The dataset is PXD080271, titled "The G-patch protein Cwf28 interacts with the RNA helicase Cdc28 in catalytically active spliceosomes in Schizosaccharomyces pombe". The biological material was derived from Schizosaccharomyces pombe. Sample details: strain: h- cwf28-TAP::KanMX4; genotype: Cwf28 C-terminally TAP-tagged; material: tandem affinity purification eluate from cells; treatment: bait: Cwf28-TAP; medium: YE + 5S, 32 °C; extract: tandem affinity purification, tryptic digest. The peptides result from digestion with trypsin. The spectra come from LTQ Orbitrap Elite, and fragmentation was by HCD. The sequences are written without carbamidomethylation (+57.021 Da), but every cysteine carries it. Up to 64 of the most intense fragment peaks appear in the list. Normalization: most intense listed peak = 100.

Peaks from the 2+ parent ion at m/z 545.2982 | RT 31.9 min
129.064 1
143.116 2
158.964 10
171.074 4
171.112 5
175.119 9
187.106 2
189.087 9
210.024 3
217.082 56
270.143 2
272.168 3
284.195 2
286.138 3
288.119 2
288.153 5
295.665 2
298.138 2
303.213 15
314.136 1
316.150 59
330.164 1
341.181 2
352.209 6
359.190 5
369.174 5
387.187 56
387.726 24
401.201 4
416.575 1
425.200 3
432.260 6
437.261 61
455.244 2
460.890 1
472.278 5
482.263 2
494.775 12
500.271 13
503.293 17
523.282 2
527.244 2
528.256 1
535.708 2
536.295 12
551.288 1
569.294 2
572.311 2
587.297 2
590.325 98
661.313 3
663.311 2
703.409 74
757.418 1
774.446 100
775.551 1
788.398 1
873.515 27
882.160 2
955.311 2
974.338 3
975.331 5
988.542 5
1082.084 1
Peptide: TDVAISAEKR
ID confidence: 99%
Modifications: none | Molecular formula: C45H80N14O17 | Theoretical neutral mass: 1088.5826 Da | Precursor error: -0.7 ppm | Intensity explained: 91% | From protein: Ataxin-2 homolog (ath1, Q9USW1) | Taxon: Schizosaccharomyces pombe | Precursor neutral mass: 1088.582 Da
Marked peaks: 171.112 (internal VA), 175.119 (y1), 189.087 (a2), 217.082 (b2), 284.195 (internal VAI), 286.138 (internal DVA), 288.119 (internal SAE), 288.153 (a3), 295.665 (y5^2+), 298.138 (b3-H2O), 303.213 (y2), 316.150 (b3), 352.209 (y6^2+), 359.190 (a4), 369.174 (b4-H2O), 387.187 (b4), 387.726 (y7^2+), 401.201 (internal ISAE), 432.260 (y3), 437.261 (y8^2+), 472.278 (a5), 482.263 (b5-H2O), 494.775 (y9^2+), 500.271 (b5), 503.293 (y4), 536.295 (precursor-H2O^2+), 569.294 (b6-H2O), 572.311 (y5-H2O), 590.325 (y5), 703.409 (y6), 757.418 (y7-NH3), 774.446 (y7), 873.515 (y8), 988.542 (y9)